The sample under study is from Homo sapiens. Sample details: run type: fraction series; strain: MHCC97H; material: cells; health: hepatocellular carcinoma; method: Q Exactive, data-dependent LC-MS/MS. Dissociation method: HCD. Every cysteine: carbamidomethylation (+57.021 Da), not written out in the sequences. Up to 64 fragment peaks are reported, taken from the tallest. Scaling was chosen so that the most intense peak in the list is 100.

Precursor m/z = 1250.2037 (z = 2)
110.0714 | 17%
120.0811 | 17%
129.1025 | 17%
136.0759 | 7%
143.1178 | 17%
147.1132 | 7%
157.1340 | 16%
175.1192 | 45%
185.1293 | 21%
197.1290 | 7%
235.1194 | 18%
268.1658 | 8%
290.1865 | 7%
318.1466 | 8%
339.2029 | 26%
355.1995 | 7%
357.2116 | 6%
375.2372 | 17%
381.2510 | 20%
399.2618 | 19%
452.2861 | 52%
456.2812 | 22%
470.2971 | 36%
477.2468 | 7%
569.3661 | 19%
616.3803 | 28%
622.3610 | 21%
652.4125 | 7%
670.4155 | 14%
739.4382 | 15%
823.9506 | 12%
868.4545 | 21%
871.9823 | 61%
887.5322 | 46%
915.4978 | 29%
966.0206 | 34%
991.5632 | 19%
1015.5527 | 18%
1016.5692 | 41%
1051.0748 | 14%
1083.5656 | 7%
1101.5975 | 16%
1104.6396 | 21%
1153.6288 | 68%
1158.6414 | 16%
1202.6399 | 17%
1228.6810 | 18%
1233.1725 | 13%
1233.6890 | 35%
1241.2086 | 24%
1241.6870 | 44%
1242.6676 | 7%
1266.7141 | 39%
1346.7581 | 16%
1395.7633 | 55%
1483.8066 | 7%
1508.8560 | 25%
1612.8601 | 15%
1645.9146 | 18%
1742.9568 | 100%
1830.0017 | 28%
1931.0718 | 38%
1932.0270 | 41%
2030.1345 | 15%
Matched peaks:
- 175.12: y(1)+ +R
- 375.24: y(3)+ +TV
- 616.38: y(5)+ +LQ
- 887.53: y(8)+ +GTI
- 1016.57: y(9)+ +E
- 1153.63: y(10)+ +H
- 1266.71: y(11)+ +I
- 1395.76: y(12)+ +E
- 1508.86: y(13)+ +I
- 1645.91: y(14)+ +H
- 1742.96: y(15)+ +P
- 871.98: y(15)++
- 1830.00: y(16)+ +S
- 915.50: y(16)++
- 966.02: y(17)++ +T
- 2030.13: y(18)+ +V
- 1015.55: y(18)++
- 1051.07: y(19)++ +A
- 1101.60: y(20)++ +T
- 185.13: b(2)+ +AL
- 399.26: b(4)+ +LT
- 470.30: b(5)+ +A
- 569.37: b(6)+ +V
- 670.42: b(7)+ +T
- 991.56: b(10)+ +SPH
- 1104.64: b(11)+ +I
- 1233.69: b(12)+ +E
- 1346.76: b(13)+ +I
- 1483.81: b(14)+ +H
- 1612.86: b(15)+ +E
- 381.25: b(4)-H2O+
- 452.29: b(5)-H2O+
- 652.41: b(7)-H2O+
- 739.44: b(8)-H2O+
- 157.13: a(2)+
- 1241.21: parent-H2O++
- 1241.69: parent-NH3++
- 235.12: int PH
- 456.28: int TILQ
- 477.25: int PHIE
- 110.07: imm(H)
Candidates, best first: {"ALLTAVTSPHIEIHEGTILQTVR": "very strong"}
Modified residues: none
Formula: C111H187N31O34
Calculated monoisotopic mass: 2498.3857 Da
Precursor mass error: +2.9 ppm
Matched intensity: 77%
Protein's organism: Homo sapiens